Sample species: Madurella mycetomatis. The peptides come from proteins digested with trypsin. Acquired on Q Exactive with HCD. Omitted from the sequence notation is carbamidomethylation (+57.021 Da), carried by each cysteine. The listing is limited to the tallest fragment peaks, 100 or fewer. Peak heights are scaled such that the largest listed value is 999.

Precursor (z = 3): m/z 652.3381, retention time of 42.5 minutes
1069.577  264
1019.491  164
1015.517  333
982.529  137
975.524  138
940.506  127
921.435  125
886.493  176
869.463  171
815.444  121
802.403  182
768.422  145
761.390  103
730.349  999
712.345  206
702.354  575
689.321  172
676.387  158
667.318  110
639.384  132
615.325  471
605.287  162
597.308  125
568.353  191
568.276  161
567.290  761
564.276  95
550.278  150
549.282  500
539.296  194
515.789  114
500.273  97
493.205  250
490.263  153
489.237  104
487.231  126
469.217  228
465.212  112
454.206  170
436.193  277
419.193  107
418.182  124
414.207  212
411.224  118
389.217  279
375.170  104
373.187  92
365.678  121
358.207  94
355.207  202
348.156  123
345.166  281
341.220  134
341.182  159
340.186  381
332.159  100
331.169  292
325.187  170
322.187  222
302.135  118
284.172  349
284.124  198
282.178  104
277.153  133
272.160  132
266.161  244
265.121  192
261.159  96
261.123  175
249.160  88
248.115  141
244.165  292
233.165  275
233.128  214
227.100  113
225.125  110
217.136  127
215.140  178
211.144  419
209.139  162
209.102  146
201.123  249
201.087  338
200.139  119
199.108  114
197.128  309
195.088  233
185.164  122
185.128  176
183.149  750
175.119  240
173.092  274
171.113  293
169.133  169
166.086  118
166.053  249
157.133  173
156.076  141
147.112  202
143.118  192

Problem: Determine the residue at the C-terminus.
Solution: K = lysine.

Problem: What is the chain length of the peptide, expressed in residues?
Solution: Length: 18 residues.

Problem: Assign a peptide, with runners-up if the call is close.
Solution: HGASTIYPIEALSPYAHK - secure, 99%

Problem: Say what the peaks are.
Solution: 730.349 (b7); 567.290 (b6); 702.354 (y6); 549.282 (b6-H2O); 615.325 (y5); 340.186 (internal PIE); 284.172 (y2); 1015.517 (y9); 436.193 (b5-H2O); 266.161 (y2-H2O); 195.088 (b2); 469.217 (internal PYAH); 414.207 (b8²⁺); 712.345 (b7-H2O); 355.207 (y3); 147.112 (y1); 539.296 (a6); 886.493 (y8); 869.463 (y8-NH3); 454.206 (b5); 248.115 (b3-H2O); 272.160 (internal ALS); 940.506 (b9); 348.156 (internal SPY); 815.444 (y7); 365.678 (b7²⁺); 411.224 (internal PIEA); 419.193 (internal SPYA); 332.159 (internal PYA)

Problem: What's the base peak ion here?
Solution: mz=730.349; ion=b7; description=the first 7 residues (HGASTIY), charge 1+

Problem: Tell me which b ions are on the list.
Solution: b2, b5, b6, b7, b8 and b9.

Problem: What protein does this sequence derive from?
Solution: Replication protein A subunit (MMYC01_202965, A0A175WDP8), residues 168 to 185.

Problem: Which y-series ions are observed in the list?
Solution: y1, y2, y3, y5, y6, y7, y8 and y9.